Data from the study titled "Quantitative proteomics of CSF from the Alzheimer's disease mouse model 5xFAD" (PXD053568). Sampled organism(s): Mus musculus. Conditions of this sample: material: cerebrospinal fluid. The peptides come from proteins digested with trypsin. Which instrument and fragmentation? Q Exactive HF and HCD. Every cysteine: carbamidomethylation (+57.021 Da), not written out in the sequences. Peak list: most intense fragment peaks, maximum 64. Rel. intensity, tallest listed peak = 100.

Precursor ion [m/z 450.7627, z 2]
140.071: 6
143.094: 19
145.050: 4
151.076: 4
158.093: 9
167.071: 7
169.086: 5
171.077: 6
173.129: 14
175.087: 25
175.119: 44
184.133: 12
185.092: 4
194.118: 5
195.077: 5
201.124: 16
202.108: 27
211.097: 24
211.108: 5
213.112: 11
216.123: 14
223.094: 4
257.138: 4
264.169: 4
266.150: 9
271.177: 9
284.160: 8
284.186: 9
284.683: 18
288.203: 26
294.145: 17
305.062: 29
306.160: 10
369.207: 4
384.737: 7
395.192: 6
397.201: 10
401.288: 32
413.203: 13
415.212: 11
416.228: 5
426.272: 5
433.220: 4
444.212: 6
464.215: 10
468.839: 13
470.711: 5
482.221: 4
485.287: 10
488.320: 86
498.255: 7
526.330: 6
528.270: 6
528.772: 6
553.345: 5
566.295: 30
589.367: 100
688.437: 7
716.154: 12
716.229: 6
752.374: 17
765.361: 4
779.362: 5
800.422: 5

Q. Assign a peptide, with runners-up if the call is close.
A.
  [Gln->pyro-Glu]-QTVTSLLR: very strong, 99%

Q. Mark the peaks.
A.
* 175.12 = y1
* 288.20 = y2
* 401.29 = y3
* 488.32 = y4
* 589.37 = y5
* 688.44 = y6
* 413.20 = b4
* 158.09 = y1-NH3
* 271.18 = y2-NH3
* 195.08 = b2-H2O
* 294.15 = b3-H2O
* 395.19 = b4-H2O
* 482.22 = b5-H2O
* 185.09 = a2
* 284.16 = a3
* 173.13 = internal TV-CO
* 201.12 = internal TV